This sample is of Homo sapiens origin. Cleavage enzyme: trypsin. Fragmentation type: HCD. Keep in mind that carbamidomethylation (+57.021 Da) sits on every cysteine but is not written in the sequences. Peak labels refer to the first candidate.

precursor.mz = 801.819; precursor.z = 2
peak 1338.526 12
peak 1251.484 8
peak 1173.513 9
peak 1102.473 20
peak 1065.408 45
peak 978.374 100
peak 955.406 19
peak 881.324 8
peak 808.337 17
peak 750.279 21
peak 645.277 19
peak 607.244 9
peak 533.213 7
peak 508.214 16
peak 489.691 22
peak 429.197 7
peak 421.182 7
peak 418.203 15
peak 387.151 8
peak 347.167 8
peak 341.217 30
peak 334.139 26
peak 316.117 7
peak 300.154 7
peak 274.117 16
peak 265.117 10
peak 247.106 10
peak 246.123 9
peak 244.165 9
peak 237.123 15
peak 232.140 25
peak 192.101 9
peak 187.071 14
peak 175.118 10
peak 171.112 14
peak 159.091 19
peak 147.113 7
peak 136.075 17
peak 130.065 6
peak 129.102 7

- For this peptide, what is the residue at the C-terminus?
  Arginine, R.

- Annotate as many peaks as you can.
  175.118 = y1 | 232.140 = y2 | 347.167 = y3 | 418.203 = y4 | 750.279 = y7 | 881.324 = y8 | 978.374 = y9 | 489.691 = y9 2+ | 1065.408 = y10 | 1251.484 = y11 | 1338.526 = y12 | 265.117 = b2 | 247.106 = b2-H2O | 334.139 = b3-H2O | 607.244 = b5-H2O | 237.123 = a2 | 187.071 = int(DA) | 246.123 = int(SW-CO) | 274.117 = int(SW) | 136.075 = imm Y | 159.091 = imm W

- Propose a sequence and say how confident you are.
  YTSWSPMGCDAN[Deamidated]GR
Match probability: 0.99
Runners-up: none